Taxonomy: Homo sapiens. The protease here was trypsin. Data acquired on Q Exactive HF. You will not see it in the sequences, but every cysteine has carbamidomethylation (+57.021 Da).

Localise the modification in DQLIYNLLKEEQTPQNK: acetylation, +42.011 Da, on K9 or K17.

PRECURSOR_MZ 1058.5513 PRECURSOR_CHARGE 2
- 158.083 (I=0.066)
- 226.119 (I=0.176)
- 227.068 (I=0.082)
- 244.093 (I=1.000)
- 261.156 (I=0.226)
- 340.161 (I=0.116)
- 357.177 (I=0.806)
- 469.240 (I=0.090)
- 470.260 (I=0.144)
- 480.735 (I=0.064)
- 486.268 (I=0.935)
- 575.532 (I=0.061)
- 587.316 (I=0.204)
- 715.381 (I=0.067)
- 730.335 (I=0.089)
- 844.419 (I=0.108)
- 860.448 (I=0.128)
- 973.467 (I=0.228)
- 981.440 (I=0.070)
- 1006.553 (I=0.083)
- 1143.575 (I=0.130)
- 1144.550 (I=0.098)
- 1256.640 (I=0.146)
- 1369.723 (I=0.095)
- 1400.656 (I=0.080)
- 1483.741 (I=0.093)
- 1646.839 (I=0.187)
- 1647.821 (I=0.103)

For y2 at 261.156, y4 at 486.268 and y8 at 973.467, K9 gives a match and placement on K17 gives none. Localized to K9: DQLIYNLLK[Acetyl]EEQTPQNK.

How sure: 0.99
Identified fragments:
226.119: internal PQ
227.068: b2-NH3
244.093: b2
261.156: y2
340.161: internal PQN
357.177: b3
469.240: y4-NH3
470.260: b4
486.268: y4
587.316: y5
715.381: y6
730.335: b6-NH3
844.419: y7
860.448: b7
973.467: y8
1143.575: y9
1256.640: y10
1369.723: y11
1646.839: y13